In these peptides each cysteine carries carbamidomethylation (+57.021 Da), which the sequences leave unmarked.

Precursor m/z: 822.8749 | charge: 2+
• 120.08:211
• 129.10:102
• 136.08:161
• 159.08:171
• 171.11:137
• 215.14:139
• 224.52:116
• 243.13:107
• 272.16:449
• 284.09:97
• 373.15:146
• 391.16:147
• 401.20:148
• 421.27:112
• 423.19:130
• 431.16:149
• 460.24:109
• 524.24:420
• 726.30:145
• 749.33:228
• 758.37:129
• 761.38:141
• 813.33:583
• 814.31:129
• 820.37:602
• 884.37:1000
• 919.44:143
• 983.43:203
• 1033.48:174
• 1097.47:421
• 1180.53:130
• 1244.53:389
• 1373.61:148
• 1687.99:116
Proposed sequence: TGIEFNVASSDTM[+15.9949]EK, probability 99%
Mods: oxidation on M13 | Precursor mass error: +0.2 ppm | Matched intensity: 85% | Bond coverage: 10 of 14 | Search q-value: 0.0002 | Taxon: Sordaria macrospora
Peak annotations:
- 423.19: y3
- 524.24: y4
- 726.30: y6
- 813.33: y7
- 884.37: y8
- 983.43: y9
- 1097.47: y10
- 1244.53: y11
- 1373.61: y12
- 159.08: b2
- 272.16: b3
- 401.20: b4
- 761.38: b7
- 919.44: b9
- 129.10: y1-H2O
- 460.24: y4-CH4SO
- 749.33: y7-CH4SO
- 820.37: y8-CH4SO
- 1033.48: y10-CH4SO
- 171.11: int. GI
- 215.14: int. IE-CO
- 243.13: int. IE
- 373.15: int. EFN-H2O
- 391.16: int. EFN
- 120.08: imm F

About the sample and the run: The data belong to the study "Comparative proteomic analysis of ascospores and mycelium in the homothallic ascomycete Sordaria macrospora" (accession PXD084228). This one is from Sordaria macrospora. Digestion enzyme: trypsin. Tandem mass spectra were obtained on Q Exactive HF by means of HCD fragmentation.